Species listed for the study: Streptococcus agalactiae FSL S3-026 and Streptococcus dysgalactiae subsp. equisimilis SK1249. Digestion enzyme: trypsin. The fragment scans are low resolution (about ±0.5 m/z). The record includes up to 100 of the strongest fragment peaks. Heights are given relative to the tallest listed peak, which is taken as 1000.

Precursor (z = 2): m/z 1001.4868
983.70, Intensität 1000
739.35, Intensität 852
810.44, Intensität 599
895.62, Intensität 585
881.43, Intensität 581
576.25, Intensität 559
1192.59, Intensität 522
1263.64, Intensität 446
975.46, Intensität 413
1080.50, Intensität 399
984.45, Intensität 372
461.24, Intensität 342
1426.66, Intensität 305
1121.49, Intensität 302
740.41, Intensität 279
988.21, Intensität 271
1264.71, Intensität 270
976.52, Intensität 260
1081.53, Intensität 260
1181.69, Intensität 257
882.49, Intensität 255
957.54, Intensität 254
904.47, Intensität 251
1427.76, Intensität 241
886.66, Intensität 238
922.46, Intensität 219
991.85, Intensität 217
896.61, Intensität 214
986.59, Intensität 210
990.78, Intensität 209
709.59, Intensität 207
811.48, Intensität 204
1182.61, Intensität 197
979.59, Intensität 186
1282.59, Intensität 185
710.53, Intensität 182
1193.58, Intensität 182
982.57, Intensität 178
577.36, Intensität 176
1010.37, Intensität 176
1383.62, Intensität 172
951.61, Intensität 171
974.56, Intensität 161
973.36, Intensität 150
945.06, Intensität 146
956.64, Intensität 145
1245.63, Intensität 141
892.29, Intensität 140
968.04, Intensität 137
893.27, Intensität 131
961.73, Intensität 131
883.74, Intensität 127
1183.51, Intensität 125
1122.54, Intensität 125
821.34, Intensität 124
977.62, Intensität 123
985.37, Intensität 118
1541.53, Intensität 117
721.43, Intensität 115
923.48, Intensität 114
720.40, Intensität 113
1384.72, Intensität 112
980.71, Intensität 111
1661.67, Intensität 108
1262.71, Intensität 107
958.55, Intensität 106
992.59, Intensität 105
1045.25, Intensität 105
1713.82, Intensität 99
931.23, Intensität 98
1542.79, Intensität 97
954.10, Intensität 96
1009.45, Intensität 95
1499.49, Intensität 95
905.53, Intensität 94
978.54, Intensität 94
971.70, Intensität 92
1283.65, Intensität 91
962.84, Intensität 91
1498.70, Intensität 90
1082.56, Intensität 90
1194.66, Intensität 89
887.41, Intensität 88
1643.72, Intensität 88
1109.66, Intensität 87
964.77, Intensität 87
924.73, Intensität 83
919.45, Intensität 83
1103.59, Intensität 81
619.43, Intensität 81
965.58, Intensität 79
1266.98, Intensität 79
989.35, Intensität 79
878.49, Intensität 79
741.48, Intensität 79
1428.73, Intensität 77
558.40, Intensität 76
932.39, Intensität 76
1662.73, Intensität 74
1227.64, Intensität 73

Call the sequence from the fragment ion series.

Since the precursor at m/z 1001.4868 has charge 2+, its neutral mass is 2000.959 Da.

y series read C-terminus first; origin at water plus a proton (19.018):
y(n) 461.24: +442.22 = an unassigned stretch
y(n) 576.25: +115.01 = D
y(n) 739.35: +163.10 = Y
y(n) 810.44: +71.09 = A
y(n) 881.43: +70.99 = A
y(n) 1009.45: +128.02 = K/Q
y(n) 1080.50: +71.05 = A
y(n) 1181.69: +101.19 = T
y(n) 1282.59: +100.90 = T
y(n) 1383.62: +101.03 = T
y(n) 1498.70: +115.08 = D
y(n) 1661.67: +162.97 = Y
What remains between the final y ion and the whole peptide (MH+)? 340.30 = an unassigned stretch

b series, N-terminal end first, starting from the mass of a proton (1.007):
b(n) 619.43: +618.42 = an unassigned stretch
b(n) 720.40: +100.97 = T
b(n) 821.34: +100.94 = T
b(n) 922.46: +101.12 = T
b(n) 1121.49: +199.03 = possibly A + K/Q (order not shown)
b(n) 1192.59: +71.10 = A
b(n) 1263.64: +71.05 = A
b(n) 1426.66: +163.02 = Y
b(n) 1713.82: +287.16 = possibly M + R, or T + W (order not shown)
From the last b ion to the whole peptide (MH+ - H2O): 270.14 = possibly N + R (order not shown)

Between the cleavages of b 1713.82 and y 461.24, by the precursor mass: 172.09 = possibly A + T, or D + G (order not shown)

That gives {340.30}YDTTTA(K/Q)AAYD{172.09}{270.14}; these steps do not settle the rest.

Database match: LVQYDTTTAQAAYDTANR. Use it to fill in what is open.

- LVQ: calculated 340.211, observed 340.30
- TA: calculated 172.085, observed 172.09
- NR: calculated 270.144, observed 270.14
Calculated mass 2000.944 Da; observed 2000.959 Da.

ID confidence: very likely, 90%
Peak labels: y6 at 739.35, y7 at 810.44, y16²⁺ at 895.62, y8 at 881.43, y5 at 576.25, b11 at 1192.59, b12 at 1263.64, b9-H2O at 975.46, y10 at 1080.50, y4 at 461.24, b13 at 1426.66, b10 at 1121.49, y6 13C at 740.41, b12 13C at 1264.71, y10 13C at 1081.53, y11 at 1181.69, y8 13C at 882.49, b8-H2O at 904.47, b13 13C at 1427.76, b8 at 922.46, y7 13C at 811.48, y11 13C at 1182.61, y12 at 1282.59, b11 13C at 1193.58, y5 13C at 577.36, y13 at 1383.62, y17²⁺ at 945.06, b12-H2O at 1245.63, b10 13C at 1122.54, b7 at 821.34, b8 13C at 923.48, b6 at 720.40, y13 13C at 1384.72, y15 at 1661.67, precursor-H2O²⁺ at 992.59, b16 at 1713.82, y9 at 1009.45, y12 13C at 1283.65, y14 at 1498.70, y15-H2O at 1643.72, b10-H2O at 1103.59, b5 at 619.43, y5-H2O at 558.40, y15 13C at 1662.73